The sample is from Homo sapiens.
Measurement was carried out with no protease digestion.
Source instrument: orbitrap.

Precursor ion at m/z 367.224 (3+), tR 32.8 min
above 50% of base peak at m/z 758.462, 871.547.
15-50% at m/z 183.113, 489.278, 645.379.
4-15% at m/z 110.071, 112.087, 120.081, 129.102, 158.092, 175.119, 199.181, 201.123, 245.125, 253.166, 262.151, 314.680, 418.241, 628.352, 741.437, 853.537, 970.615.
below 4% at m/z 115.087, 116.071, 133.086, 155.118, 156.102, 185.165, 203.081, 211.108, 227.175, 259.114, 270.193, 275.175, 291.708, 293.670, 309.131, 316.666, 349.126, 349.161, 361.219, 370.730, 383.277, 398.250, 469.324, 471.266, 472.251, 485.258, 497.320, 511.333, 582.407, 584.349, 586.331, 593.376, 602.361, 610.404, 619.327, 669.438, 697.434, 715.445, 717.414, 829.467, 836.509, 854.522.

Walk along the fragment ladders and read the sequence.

The neutral mass of the precursor (m/z 367.224, 3+) is 1098.650 Da.

The y ions, taken from the C-terminus, build up from water plus a proton (19.018):
y1 175.119: +156.101 = R
y2 262.151: +87.032 = S
y3 361.219: +99.068 = V
y4 418.241: +57.022 = G
y5 489.278: +71.037 = A
y6 645.379: +156.101 = R
y7 758.462: +113.083 = L/I
y8 871.547: +113.085 = L/I
y9 970.615: +99.068 = V
Last y ion to whole peptide (MH+): 129.04 = E

Sequence matched: EVLLRAGVSR (theoretical mass 1098.651 Da). Note that the steps do not separate L from I.

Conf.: 99%
Identified fragments: 175.119 y1, 262.151 y2, 361.219 y3, 418.241 y4, 489.278 y5, 645.379 y6, 758.462 y7, 871.547 y8, 970.615 y9, 158.092 y1-NH3, 245.125 y2-NH3, 471.266 y5-H2O, 472.251 y5-NH3, 628.352 y6-NH3, 314.680 y6-NH3(2+), 741.437 y7-NH3, 370.730 y7-H2O(2+), 853.537 y8-H2O, 854.522 y8-NH3, 211.108 b2-H2O, 593.376 b5-H2O, 201.123 a2, 199.181 int. LL-CO, 227.175 int. LL, 270.193 int. LR, 383.277 int. LLR, 398.250 int. LRAG, 112.087 immonium R-NH3